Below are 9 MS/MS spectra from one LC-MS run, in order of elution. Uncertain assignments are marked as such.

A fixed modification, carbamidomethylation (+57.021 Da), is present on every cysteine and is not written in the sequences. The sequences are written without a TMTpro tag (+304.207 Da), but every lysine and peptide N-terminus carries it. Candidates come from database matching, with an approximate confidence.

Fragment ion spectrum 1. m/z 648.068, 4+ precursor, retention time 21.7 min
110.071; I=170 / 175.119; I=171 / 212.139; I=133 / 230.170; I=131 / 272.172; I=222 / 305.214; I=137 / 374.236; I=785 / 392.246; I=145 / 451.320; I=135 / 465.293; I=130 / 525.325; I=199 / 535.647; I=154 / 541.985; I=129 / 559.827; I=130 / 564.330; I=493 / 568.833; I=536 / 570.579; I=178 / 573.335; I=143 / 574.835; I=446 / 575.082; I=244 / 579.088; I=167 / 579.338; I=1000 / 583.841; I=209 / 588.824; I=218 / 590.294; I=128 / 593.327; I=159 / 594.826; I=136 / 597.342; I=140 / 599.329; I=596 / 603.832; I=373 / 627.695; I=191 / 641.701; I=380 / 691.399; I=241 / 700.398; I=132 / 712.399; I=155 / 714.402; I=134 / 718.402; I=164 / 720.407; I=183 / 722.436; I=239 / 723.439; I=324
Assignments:
  175.119 y1
  272.172 y2
  525.325 y4
  305.214 cleaved tag
Top candidate: M[Oxidation]ET[Phospho]PGASASSLLLPAAS[Phospho]RPPR
Posterior probability: 0.20
Other possibilities: M[Oxidation]ET[Phospho]PGAS[Phospho]ASSLLLPAASRPPR, 0.10; M[Oxidation]ET[Phospho]PGASAS[Phospho]SLLLPAASRPPR, 0.10; M[Oxidation]ET[Phospho]PGASASS[Phospho]LLLPAASRPPR, 0.05
Same sequence; the site is what is uncertain.

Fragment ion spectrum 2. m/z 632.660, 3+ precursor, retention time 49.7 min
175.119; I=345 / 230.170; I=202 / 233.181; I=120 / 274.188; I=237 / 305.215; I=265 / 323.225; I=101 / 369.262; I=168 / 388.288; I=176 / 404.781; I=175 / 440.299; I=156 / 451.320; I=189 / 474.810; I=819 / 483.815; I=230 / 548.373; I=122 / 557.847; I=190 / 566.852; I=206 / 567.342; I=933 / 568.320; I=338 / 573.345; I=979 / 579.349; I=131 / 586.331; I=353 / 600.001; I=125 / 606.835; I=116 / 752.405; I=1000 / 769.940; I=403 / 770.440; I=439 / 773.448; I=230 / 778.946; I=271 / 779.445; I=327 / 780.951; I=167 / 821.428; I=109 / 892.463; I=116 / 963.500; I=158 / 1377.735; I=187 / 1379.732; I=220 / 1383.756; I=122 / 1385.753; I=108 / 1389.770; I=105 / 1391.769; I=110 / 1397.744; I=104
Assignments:
  175.119 y1
  274.188 y2
  586.331 y5
  369.262 b1++
  404.781 b2++
  440.299 b3++
  568.320 y5-H2O
  752.405 y7-H3PO4
  474.810 b4-H3PO4++
  606.835 b6-H3PO4++
  600.001 parent-H3PO4+++
  305.215 cleaved tag
Top candidate: KAAS[Phospho]PS[Phospho]PQSVR
Posterior probability: 0.98
Other possibilities: none in contention
Modifications: phosphorylation on S4 and phosphorylation on S6
Elemental formula: C63[13C]14H134N18[15N]4O28P2
Monoisotopic mass: 1894.9564 Da
Matched intensity: 38%
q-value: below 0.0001

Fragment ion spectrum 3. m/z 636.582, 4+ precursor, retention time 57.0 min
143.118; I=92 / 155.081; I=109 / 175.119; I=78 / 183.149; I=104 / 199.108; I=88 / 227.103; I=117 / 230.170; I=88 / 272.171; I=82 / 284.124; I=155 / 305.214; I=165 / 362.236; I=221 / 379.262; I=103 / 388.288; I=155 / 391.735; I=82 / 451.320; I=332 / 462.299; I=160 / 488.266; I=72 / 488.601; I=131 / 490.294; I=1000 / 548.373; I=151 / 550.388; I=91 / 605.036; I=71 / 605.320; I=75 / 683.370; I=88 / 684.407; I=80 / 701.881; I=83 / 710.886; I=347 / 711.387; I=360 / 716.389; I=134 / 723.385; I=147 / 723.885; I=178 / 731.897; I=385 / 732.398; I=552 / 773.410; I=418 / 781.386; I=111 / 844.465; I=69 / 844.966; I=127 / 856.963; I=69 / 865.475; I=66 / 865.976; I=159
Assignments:
  175.119 y1
  272.171 y2
  391.735 y7++
  362.236 b1
  490.294 b2
  716.389 b4
  773.410 b5
  683.370 y13-H3PO4++
  731.897 y14-H3PO4++
  865.475 y17-H3PO4++
  462.299 a2
  284.124 internal-PEG
  305.214 cleaved tag
  732.398 y14-H3PO4++ isotope
Top candidate: GQPEGPLPSSSPRS[Phospho]PSGLRPR
Posterior probability: 0.40
Other possibilities: GQPEGPLPSSS[Phospho]PRSPSGLRPR, 0.20; GQPEGPLPSS[Phospho]SPRSPSGLRPR, 0.15; GQPEGPLPS[Phospho]SSPRSPSGLRPR, 0.15
Same sequence; the site is what is uncertain.

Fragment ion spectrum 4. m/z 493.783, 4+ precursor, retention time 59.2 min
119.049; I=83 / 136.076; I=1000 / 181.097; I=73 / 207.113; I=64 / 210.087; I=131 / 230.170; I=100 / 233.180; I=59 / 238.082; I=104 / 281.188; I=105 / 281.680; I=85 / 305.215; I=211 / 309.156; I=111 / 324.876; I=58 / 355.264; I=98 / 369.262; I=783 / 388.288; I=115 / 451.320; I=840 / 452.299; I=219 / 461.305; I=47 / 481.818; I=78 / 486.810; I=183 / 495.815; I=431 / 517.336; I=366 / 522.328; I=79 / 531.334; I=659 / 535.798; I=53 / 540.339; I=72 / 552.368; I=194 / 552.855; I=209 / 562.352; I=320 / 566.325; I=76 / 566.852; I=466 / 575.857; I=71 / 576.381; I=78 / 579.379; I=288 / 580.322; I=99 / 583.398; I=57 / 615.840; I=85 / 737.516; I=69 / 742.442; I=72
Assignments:
  451.320 y1
  579.379 y2
  742.442 y3
  737.516 b1
  369.262 b1++
  580.322 b5++
  615.840 b6++
  562.352 y2-NH3
  281.680 y2-NH3++
  452.299 b3-H3PO4++
  495.815 b4-H3PO4++
  535.798 b4-H2O++
  531.334 b5-H3PO4++
  566.852 b6-H3PO4++
  136.076 Imm-Y
  305.215 cleaved tag
Top candidate: KPS[Phospho]SAAYQK
Posterior probability: 0.75
Other possibilities: KPSS[Phospho]AAYQK, 0.25
Same sequence; the site is what is uncertain.

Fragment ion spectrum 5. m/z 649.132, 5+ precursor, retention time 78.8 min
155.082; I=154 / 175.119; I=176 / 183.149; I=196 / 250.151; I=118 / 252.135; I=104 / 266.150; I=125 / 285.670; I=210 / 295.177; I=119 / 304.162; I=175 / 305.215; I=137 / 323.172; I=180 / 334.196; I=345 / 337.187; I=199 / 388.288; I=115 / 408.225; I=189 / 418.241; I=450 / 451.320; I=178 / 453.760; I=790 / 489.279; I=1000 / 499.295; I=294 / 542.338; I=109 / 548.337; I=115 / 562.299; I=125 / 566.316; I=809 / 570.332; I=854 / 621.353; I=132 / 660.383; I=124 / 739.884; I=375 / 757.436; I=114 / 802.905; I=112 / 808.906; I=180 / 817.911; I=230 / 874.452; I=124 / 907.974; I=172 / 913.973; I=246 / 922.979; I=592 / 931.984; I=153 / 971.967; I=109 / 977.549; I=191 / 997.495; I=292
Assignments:
  175.119 y1
  304.162 y2
  997.495 y8
  739.884 y12++
  971.967 y16++
  499.295 b2
  250.151 b2++
  570.332 b3
  285.670 b3++
  334.196 b4++
  418.241 b6++
  453.760 b7++
  977.549 b8
  489.279 b8++
  566.316 b10++
  817.911 y14-H3PO4++
  874.452 y15-H3PO4++
  922.979 y16-H3PO4++
  542.338 a3
  155.082 internal-PG
  252.135 internal-PGP
  266.150 internal-APP
  323.172 internal-PPQ
  337.187 internal-APPA
  408.225 internal-PPAAA
  305.215 cleaved tag
Top candidate: GHAPPAAAPGPAPLSS[Phospho]PVREPPQLEEER
Posterior probability: 0.85
Other possibilities: GHAPPAAAPGPAPLS[Phospho]SPVREPPQLEEER, 0.10
Same sequence; the site is what is uncertain.
Modifications: phosphorylation on S16
Elemental formula: C133[13C]7H223N38[15N]2O46P
Monoisotopic mass: 3240.6253 Da
Matched intensity: 80%

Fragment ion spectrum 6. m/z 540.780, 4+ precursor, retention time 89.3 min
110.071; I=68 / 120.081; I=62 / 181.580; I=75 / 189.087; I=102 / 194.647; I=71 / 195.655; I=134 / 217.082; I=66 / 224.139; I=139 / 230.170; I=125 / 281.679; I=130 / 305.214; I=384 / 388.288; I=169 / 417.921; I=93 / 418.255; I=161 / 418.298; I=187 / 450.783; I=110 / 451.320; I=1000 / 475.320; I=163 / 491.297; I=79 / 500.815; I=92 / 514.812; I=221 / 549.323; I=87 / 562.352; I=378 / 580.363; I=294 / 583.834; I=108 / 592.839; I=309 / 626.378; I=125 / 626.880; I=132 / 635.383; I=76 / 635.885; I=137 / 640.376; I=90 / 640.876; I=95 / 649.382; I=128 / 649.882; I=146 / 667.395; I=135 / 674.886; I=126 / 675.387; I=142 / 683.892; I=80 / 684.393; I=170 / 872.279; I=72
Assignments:
  451.320 y1
  580.363 y2
  667.395 y3
  418.298 b1
  475.320 b2
  562.352 b3
  281.679 y2-H2O++
  649.382 y3-H2O
  450.783 b6-H3PO4++
  514.812 b7-H3PO4++
  189.087 internal-SE-CO
  217.082 internal-SE
  305.214 cleaved tag
Top candidate: IGSIS[Phospho]RQSS[Phospho]LSEK
Posterior probability: 0.50
Other possibilities: IGSIS[Phospho]RQS[Phospho]SLSEK, 0.35; IGSIS[Phospho]RQSSLS[Phospho]EK, 0.05
Same sequence; the site is what is uncertain.

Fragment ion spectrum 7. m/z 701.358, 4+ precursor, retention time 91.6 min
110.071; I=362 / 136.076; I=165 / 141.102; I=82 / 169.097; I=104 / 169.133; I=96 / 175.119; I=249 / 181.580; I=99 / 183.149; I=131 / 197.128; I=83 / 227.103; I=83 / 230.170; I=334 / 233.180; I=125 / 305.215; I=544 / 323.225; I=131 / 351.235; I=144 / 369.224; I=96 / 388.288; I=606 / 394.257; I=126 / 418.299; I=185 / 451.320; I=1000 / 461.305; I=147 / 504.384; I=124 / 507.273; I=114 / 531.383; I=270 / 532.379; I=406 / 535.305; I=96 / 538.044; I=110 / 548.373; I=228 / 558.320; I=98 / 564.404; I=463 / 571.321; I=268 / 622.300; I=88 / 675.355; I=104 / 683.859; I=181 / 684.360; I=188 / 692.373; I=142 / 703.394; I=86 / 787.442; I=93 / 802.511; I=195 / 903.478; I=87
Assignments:
  451.320 y1
  564.404 y2
  351.235 y3++
  802.511 y4
  507.273 b2
  622.300 b3
  571.321 b5++
  110.071 Imm-H
  305.215 cleaved tag
Top candidate: SDDSKSS[Phospho]S[Phospho]PELVTHLK
Posterior probability: 0.45
Other possibilities: SDDSKS[Phospho]SS[Phospho]PELVTHLK, 0.25; SDDSKS[Phospho]S[Phospho]SPELVTHLK, 0.05; SDDS[Phospho]KSSS[Phospho]PELVTHLK, 0.05
Same sequence; the site is what is uncertain.

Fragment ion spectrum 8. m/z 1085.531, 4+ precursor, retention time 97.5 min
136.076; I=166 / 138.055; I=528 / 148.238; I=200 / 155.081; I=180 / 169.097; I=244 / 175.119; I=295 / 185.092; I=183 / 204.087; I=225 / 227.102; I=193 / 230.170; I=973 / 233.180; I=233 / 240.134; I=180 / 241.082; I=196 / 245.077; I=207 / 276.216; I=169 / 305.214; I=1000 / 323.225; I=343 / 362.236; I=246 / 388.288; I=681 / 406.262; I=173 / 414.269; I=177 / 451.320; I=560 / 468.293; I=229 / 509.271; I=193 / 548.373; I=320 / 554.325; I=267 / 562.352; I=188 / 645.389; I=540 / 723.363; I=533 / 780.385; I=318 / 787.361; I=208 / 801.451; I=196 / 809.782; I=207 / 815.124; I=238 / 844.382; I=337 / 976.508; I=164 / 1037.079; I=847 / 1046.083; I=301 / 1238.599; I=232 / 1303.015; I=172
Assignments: no assignments
Top candidate: unassigned

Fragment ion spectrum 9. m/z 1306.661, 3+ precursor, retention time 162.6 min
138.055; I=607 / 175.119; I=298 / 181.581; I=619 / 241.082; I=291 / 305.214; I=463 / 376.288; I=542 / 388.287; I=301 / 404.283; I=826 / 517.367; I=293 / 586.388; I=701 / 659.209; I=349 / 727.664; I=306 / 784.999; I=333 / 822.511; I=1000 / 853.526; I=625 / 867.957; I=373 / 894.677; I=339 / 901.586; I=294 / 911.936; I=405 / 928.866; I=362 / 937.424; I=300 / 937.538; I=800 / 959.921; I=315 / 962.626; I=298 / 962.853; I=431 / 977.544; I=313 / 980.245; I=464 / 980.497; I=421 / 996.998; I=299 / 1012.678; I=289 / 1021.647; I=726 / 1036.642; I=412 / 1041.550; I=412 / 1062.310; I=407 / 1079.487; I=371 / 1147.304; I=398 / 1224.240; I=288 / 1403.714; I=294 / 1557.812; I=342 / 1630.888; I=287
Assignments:
  175.119 y1
  822.511 y5
  937.538 y6
  1557.812 y12
  404.283 b1
  517.367 b2
  586.388 b3-H3PO4
  376.288 a1
  305.214 cleaved tag
Top candidate: VLS[Phospho]PLRS[Phospho]PPLIGSESAYESFLSADDKASGR
Posterior probability: 0.35
Other possibilities: VLS[Phospho]PLRSPPLIGS[Phospho]ESAYESFLSADDKASGR, 0.10; VLS[Phospho]PLRSPPLIGSES[Phospho]AYESFLSADDKASGR, 0.05
Same sequence; the site is what is uncertain.

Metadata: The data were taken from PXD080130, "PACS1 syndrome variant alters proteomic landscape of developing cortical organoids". Taxonomy: Homo sapiens. The sample: material: cortical organoids. The digestion used trypsin. Acquisition details: instrument Orbitrap Fusion Lumos, fragmentation HCD.